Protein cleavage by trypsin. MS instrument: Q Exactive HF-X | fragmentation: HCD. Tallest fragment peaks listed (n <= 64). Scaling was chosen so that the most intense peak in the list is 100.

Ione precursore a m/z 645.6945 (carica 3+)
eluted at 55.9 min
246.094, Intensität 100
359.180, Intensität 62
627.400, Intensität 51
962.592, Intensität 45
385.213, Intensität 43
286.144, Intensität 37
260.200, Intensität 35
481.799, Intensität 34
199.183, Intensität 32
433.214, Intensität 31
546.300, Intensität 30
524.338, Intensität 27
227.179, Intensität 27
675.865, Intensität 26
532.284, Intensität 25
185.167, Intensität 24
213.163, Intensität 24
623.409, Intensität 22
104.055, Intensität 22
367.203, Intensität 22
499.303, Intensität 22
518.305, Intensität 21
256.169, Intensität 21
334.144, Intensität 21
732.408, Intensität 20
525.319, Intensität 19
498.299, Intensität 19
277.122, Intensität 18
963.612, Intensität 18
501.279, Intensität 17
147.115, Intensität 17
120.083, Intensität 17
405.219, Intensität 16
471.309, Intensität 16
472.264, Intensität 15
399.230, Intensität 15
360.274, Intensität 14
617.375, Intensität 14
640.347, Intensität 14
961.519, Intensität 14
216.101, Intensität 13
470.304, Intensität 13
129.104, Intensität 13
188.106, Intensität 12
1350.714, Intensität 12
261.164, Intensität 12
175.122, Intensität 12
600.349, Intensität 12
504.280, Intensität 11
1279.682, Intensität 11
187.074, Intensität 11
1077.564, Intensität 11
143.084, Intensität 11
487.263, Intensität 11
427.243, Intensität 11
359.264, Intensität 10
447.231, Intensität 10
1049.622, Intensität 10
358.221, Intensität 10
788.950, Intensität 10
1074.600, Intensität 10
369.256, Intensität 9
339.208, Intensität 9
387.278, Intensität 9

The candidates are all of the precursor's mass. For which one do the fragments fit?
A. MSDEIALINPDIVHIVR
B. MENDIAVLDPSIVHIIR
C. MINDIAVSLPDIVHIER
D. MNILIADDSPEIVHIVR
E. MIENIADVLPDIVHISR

D, namely MNILIADDSPEIVHIVR. b and y ions matched in the spectrum: 4 for A, 3 for B, 3 for C, 17 for D and 3 for E.

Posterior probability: 99%
What each peak is: [(175.122, "y1+"), (387.278, "y3+"), (524.338, "y4+"), (623.409, "y5+"), (962.592, "y8+"), (481.799, "y8++"), (1049.622, "y9+"), (525.319, "y9++"), (1279.682, "y11+"), (640.347, "y11++"), (1350.714, "y12+"), (675.865, "y12++"), (732.408, "y13++"), (788.950, "y14++"), (246.094, "b2+"), (359.180, "b3+"), (472.264, "b4+"), (104.055, "Imm-M")]